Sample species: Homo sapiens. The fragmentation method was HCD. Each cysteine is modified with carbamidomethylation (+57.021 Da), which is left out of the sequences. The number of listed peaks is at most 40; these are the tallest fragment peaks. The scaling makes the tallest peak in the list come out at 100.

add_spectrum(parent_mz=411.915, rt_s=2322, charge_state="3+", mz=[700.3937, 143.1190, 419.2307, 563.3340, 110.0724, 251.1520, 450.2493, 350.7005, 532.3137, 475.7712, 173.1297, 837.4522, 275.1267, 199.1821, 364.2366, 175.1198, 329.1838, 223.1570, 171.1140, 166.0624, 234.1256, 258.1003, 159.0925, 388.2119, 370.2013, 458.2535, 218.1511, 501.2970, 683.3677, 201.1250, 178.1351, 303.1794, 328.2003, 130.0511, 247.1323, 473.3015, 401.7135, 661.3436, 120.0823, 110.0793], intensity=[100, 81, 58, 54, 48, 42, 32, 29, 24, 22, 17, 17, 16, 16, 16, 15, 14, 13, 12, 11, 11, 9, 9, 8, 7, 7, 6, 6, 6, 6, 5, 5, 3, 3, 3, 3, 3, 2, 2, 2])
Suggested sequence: GLILHHLFQR
Conf.: 99%
Not ruled out: nothing close
PTMs: none; Calculated monoisotopic mass: 1232.7142 Da; Share of listed intensity explained: 82%; Bonds covered: 8 of 9; Organism: Homo sapiens; Observed mass: 1232.723 Da; Stretches of unproven order: G1-L2
Labelled peaks: 700.3937 y(5); 143.1190 a(2); 419.2307 y(6)^2; 563.3340 y(4); 110.0724 imm. H; 251.1520 int LH; 450.2493 y(3); 350.7005 y(5)^2; 532.3137 y(8)^2; 475.7712 y(7)^2; 837.4522 y(6); 275.1267 int HH; 364.2366 int ILH; 175.1198 y(1); 223.1570 int LH-28; 171.1140 b(2); 388.2119 int LHH; 501.2970 int ILHH; 683.3677 y(5)-17; 303.1794 y(2); 247.1323 int HH-28; 120.0823 imm. F